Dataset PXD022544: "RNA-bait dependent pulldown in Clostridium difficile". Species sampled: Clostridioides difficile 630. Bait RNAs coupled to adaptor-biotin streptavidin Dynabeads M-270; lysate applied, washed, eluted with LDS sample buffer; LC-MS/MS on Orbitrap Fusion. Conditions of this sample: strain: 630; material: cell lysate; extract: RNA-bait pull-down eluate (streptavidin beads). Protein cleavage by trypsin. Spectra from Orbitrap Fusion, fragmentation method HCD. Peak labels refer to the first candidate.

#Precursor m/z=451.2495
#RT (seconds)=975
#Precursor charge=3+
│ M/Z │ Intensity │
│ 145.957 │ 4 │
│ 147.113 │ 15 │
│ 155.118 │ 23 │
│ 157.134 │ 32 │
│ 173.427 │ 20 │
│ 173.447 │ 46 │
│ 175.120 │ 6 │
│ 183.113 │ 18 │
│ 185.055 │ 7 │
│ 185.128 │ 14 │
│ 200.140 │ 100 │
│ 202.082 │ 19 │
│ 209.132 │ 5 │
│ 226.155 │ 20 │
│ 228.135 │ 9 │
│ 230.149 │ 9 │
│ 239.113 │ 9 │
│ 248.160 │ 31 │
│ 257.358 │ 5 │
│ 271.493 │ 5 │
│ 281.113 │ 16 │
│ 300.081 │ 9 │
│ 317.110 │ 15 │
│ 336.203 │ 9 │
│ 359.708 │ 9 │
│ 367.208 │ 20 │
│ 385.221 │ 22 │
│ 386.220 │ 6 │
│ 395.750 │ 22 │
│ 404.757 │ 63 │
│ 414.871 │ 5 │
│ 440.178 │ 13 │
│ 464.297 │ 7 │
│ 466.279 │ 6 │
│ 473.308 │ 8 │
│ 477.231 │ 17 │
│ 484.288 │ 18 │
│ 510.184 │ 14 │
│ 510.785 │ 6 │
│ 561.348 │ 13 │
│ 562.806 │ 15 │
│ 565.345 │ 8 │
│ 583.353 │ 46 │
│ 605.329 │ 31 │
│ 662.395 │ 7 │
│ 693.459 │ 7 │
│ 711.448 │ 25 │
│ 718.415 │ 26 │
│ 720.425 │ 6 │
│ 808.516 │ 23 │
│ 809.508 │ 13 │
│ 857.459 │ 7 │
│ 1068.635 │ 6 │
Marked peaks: {"y1": 147.113, "y2": 248.160, "y3": 385.221, "y4": 484.288, "y5": 583.353, "y6": 711.448, "y7": 808.516, "y7^2": 404.757, "y10^2": 562.806, "b2": 228.135, "y2-18": 230.149, "y3-18": 367.208, "y4-18": 466.279, "y5-18": 565.345, "y7-18^2": 395.750, "y9-17^2": 510.785, "a2": 200.140, "internal SN": 202.082, "internal PK": 226.155, "internal HT": 239.113, "internal SND": 317.110, "internal VVH": 336.203, "internal KVVH": 464.297, "internal PKVVH": 561.348, "internal PKVVHT": 662.395}
Peptide candidates:
1. NISNDPKVVHTK (0.99)
PTMs: none
Chemical formula: C58H98N18O19
Monoisotopic mass: 1350.7256 Da
Backbone bonds with an ion: 8 of 11
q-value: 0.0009
Organism: Clostridioides difficile
Precursor neutral mass: 1350.727 Da
Residues whose order the peaks leave open: N1-I2, S3-D5